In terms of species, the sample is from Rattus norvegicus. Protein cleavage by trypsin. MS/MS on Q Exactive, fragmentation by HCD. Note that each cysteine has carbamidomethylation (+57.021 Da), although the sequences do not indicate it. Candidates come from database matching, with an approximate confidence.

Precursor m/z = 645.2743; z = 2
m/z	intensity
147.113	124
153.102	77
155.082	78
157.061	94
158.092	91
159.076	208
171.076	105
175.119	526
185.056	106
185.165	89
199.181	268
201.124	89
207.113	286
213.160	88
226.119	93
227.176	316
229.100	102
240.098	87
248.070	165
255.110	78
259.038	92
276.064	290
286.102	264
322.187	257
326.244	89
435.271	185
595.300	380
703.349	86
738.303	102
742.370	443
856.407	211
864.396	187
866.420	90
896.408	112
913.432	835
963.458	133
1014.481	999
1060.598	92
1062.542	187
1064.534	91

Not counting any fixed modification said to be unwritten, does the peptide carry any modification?
None to report.

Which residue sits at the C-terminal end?
Arginine, written R.

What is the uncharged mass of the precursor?
1288.534 Da, obtained as 2 × (m/z − 1.00728).

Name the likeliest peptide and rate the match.
DCTGNFCLFR
Confidence in the match: 99%

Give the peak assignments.
1014.48  y8
913.43  y7
175.12  y1
742.37  y5
595.30  y4
276.06  b2
322.19  y2
856.41  y6
159.08  TG internal
435.27  y3
248.07  a2
896.41  y7-NH3
158.09  y1-NH3

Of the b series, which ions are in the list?
b2.

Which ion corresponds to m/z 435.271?
Identity of m/z 435.271: y3 - the last 3 residues (LFR), charge 1+.